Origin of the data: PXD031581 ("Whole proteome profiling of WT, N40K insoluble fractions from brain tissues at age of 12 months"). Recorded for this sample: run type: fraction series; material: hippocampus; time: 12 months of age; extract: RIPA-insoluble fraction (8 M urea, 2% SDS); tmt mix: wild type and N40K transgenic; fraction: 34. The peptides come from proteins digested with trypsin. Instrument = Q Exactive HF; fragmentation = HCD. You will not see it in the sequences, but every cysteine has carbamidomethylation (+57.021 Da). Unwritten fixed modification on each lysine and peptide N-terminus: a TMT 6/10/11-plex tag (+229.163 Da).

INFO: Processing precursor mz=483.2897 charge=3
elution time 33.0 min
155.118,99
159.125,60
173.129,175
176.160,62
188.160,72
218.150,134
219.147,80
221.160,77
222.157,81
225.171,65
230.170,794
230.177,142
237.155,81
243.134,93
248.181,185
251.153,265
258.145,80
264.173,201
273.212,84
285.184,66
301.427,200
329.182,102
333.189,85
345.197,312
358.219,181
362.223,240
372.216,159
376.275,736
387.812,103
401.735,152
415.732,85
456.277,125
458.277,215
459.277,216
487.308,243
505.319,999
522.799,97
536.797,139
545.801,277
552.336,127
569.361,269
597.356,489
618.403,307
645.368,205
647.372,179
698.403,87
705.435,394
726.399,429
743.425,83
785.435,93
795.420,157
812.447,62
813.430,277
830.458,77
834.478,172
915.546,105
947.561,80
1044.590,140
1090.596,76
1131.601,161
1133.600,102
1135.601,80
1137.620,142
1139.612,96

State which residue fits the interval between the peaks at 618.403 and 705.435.
The match is serine (S): gap 87.032, residue mass 87.032.

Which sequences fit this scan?
DRIESLEK
ID confidence: high

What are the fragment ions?
230.170: intact tag, 243.134: internal IE, 251.153: b2²⁺, 345.197: b1, 372.216: b4²⁺, 376.275: y1, 415.732: b5²⁺, 487.308: y2-H2O, 505.319: y2, 536.797: b7²⁺, 552.336: y7²⁺, 597.356: b3-NH3, 618.403: y3, 705.435: y4, 726.399: b4-NH3, 743.425: b4, 812.447: b5-H2O, 813.430: b5-NH3, 830.458: b5, 834.478: y5, 947.561: y6

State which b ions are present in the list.
b1, b2, b4, b5 and b7.